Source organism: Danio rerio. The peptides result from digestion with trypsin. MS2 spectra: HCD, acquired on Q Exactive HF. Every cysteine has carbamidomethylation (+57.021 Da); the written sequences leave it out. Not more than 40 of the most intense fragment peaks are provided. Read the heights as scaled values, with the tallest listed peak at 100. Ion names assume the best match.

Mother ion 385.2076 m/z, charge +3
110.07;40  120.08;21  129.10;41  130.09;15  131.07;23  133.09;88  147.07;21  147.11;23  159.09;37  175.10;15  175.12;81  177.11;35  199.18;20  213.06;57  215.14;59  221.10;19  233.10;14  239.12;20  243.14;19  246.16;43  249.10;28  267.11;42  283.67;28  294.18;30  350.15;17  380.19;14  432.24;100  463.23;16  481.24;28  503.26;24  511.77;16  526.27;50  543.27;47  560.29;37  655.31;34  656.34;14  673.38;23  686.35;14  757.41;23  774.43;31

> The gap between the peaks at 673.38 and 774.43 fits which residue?
The observed gap, 101.05, agrees with the residue mass of threonine (T), 101.05.

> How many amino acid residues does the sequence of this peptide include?
Number of residues: 9.

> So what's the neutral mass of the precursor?
1152.601 Da, i.e. (m/z − 1.00728) × 3.

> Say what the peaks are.
175.12: y1 +R
246.16: y2 +A
432.24: y3 +W
560.29: y4 +Q
673.38: y5 +L
774.43: y6 +T
243.14: b2 +IE
380.19: b3 +H
481.24: b4 +T
543.27: y4-NH3
757.41: y6-NH3
511.77: y8-H2O^2+
463.23: b4-H2O
215.14: a2
221.10: int(HT-H2O)
239.12: int(HT)
249.10: int(EH-H2O)
267.11: int(EH)
110.07: imm H
159.09: imm W

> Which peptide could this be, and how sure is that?
IEHTLQWAR - 99%

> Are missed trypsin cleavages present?
No missed sites.

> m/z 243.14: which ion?
The peak at m/z 243.14 belongs to b2, i.e. the first 2 residues (IE), charge 1+.